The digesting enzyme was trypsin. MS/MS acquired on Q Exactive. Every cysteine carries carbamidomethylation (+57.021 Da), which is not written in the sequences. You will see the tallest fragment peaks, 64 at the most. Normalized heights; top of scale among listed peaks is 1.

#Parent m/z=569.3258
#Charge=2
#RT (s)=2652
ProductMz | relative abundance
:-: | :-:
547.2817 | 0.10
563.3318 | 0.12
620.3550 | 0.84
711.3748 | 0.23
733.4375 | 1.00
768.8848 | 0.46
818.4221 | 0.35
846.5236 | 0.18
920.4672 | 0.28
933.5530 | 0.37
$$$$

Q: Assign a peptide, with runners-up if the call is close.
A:
- GFSILGFIQR: 99%

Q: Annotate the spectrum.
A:
563.3318,y4
620.3550,y5 +G
733.4375,y6 +L
846.5236,y7 +I
933.5530,y8 +S